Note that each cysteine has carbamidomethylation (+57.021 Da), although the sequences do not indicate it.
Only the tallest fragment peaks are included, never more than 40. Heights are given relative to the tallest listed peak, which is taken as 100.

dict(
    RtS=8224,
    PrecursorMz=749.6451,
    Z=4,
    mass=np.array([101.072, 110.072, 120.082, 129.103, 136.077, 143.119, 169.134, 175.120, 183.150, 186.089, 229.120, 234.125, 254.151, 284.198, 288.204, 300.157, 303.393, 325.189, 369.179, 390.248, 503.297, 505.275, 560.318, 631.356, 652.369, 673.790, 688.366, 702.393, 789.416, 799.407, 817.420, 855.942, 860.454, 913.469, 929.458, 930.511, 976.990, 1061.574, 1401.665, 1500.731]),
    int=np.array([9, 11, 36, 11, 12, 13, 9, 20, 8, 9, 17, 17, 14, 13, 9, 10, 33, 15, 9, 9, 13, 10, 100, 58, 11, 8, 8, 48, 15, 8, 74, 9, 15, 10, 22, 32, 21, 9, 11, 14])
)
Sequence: VPGVDAIYWAHYQPLNAGILDAAGSQLR
Certainty: high
Mods: none
Monoisotopic mass: 2994.5352 Da
Error: +5.4 ppm
Matched intensity: 69%
Bonds covered: 13 of 27
Protein's organism: Drosophila melanogaster
Fragment ions: 175.12 = y1 | 288.20 = y2 | 503.30 = y4 | 560.32 = y5 | 631.36 = y6 | 702.39 = y7 | 817.42 = y8 | 930.51 = y9 | 254.15 = b3 | 652.37 = b7 | 1500.73 = b13 | 855.94 = b15(2+) | 976.99 = b18(2+) | 169.13 = a2 | 186.09 = int. NA | 229.12 = int. LD | 284.20 = int. GIL | 300.16 = int. DAI | 325.19 = int. PLN | 369.18 = int. PGVD | 101.07 = immonium Q | 110.07 = immonium H | 136.08 = immonium Y

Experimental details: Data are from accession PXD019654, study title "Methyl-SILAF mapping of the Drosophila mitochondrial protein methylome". Species of origin: Drosophila melanogaster. Protease: trypsin. Fragment ions were generated by HCD.